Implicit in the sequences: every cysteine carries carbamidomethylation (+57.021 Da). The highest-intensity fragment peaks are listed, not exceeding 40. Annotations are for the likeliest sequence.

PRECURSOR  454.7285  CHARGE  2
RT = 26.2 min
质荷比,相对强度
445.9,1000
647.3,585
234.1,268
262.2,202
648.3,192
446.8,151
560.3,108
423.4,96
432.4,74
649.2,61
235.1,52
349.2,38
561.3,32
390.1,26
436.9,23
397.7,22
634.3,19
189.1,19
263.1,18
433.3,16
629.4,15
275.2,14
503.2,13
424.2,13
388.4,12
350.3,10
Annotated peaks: 234.1 -> a3, 262.2 -> b3, 349.2 -> b4, 350.3 -> b4 isotope, 432.4 -> y3, 433.3 -> y3 isotope, 445.9 -> precursor-H2O²⁺, 560.3 -> y5, 561.3 -> y5 isotope, 647.3 -> y6, 648.3 -> y6 isotope
Candidates, best first: {"SSSSGAREK": 0.55}
Measured neutral mass: 907.442 Da

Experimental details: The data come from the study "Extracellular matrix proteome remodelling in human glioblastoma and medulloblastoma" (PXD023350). The sample was taken from Homo sapiens. Recorded for this sample: material: brain tissue; extract: decellularized extracellular matrix. The proteins were cleaved with trypsin. MS instrument: LTQ Orbitrap Velos | fragmentation: CID. Low-resolution MS/MS; allow 0.5 m/z on fragment masses.